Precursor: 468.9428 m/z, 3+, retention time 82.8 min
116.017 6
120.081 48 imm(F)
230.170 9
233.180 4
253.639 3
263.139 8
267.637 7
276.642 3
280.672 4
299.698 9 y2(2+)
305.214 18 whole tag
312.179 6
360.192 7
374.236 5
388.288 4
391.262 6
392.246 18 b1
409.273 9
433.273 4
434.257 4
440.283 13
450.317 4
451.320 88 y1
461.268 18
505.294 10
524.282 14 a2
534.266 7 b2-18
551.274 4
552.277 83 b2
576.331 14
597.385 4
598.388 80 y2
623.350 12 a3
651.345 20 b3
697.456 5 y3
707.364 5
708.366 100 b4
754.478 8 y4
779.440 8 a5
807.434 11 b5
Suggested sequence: [TMTpro]-SC[Carbamidomethyl]VGVFK[TMTpro]
Chance of being right: 0.99
Other candidates: none close
Chemical formula: C51[13C]14H107N11[15N]4O16S
Theoretical neutral mass: 1403.8092 Da
Mass error: -1.9 ppm
Bonds covered: 6 of 6
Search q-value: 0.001
Protein: Endoplasmic reticulum chaperone BiP (Hspa5, P20029)
Species: Mus musculus
Termini: one end was not made by the enzyme
Stretches of unproven order: none

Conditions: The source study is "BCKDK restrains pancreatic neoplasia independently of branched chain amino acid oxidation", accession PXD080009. Sample species: Mus musculus. Pancreas ground under liquid nitrogen, lysed with SDC, S-trap tryptic digestion, TMTpro 16-plex labelling, Fe-NTA phosphopeptide enrichment, nanoLC Orbitrap Fusion Lumos with FAIMS, DDA hrMS2. Conditions of this sample: material: pancreas tissue; extract: phosphopeptide enrichment (Fe-NTA). The digestion used trypsin. Precursors were fragmented using HCD; instrument: Orbitrap Fusion Lumos.